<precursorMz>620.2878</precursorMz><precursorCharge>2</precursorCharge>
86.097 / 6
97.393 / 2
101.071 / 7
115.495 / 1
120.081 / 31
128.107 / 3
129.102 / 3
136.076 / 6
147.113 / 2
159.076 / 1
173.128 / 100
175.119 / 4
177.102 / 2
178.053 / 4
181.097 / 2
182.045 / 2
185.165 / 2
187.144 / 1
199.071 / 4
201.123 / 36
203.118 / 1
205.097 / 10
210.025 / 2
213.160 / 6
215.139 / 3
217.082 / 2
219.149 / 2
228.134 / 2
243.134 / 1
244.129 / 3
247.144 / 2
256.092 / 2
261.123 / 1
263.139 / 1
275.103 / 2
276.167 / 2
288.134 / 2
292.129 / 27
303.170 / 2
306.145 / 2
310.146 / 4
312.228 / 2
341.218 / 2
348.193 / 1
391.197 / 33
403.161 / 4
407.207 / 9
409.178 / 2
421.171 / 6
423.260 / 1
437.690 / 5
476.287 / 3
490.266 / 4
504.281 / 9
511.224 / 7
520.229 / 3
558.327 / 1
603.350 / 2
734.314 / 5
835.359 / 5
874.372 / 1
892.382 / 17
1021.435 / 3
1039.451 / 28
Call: TVFGTDPDMTR
Assignment confidence: 99%
Other contenders: none close
Mass error: +0.7 ppm
Share of listed intensity explained: 66%
Cleavages seen: 8 of 10
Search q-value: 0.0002
Residues whose order the peaks leave open: T1-V2, P7-D8
Peaks accounted for: 120.081 -> immonium F, 159.076 -> GT internal, 173.128 -> a2, 175.119 -> y1, 177.102 -> FG-CO internal, 199.071 -> TD-H2O internal, 201.123 -> b2, 205.097 -> FG internal, 217.082 -> TD internal, 219.149 -> VF-CO internal, 247.144 -> VF internal, 276.167 -> y2, 288.134 -> FGT-H2O internal, 306.145 -> FGT internal, 310.146 -> y5++, 348.193 -> b3, 407.207 -> y3, 409.178 -> y7-H2O++, 421.171 -> FGTD internal, 437.690 -> y8-H2O++, 511.224 -> y9-H2O++, 520.229 -> y9++, 734.314 -> y6, 835.359 -> y7, 874.372 -> y8-H2O, 892.382 -> y8, 1021.435 -> y9-H2O, 1039.451 -> y9

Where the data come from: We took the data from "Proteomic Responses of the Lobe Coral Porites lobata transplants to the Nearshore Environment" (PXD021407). The sample material stems from Porites lobata. Conditions of this sample: material: coral fragment; extract: host S9 post-mitochondrial protein fraction, tryptic digest. The proteins underwent trypsin digestion. The mass spectrometer used was Q Exactive, with HCD as the fragmentation method.